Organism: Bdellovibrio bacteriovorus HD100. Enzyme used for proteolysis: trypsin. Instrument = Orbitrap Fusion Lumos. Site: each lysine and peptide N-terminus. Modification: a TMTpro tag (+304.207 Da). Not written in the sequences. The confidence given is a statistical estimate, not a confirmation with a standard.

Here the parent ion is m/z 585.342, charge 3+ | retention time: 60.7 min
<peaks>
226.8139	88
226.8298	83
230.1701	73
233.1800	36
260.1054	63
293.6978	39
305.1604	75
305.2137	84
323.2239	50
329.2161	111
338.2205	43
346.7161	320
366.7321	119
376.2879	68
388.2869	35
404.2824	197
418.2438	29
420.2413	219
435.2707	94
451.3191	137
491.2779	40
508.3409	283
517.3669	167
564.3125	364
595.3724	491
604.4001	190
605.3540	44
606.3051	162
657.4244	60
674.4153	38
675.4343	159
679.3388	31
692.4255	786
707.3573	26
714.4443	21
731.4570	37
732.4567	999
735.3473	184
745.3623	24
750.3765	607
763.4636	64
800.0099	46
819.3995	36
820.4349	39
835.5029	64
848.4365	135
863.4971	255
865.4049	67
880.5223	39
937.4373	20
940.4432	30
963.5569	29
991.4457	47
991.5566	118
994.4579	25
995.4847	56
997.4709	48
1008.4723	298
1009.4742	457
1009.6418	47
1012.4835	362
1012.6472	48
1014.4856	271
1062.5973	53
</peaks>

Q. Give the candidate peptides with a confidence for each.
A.
- VLSAGMQAPSGK | secure, 99%

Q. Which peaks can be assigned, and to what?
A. {"260.1054": "int. MQ", "305.2137": "whole tag", "346.7161": "y4²⁺", "376.2879": "a1", "404.2824": "b1", "451.3191": "y1", "508.3409": "y2", "517.3669": "b2", "595.3724": "y3", "604.4001": "b3", "657.4244": "b4-H2O", "674.4153": "y4-H2O", "675.4343": "b4", "692.4255": "y4", "714.4443": "b5-H2O", "732.4567": "b5", "763.4636": "y5", "835.5029": "a6", "863.4971": "b6", "963.5569": "a7", "991.5566": "b7", "1062.5973": "b8"}

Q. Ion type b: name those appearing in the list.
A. b1, b2, b3, b4, b5, b6, b7 and b8.

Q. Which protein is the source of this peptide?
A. Nitroreductase domain-containing protein (Bd0135, Q6MRF2), residues 32 to 43.

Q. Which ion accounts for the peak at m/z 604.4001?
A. What appears at m/z 604.4001 is b3, namely the first 3 residues (VLS), charge 1+.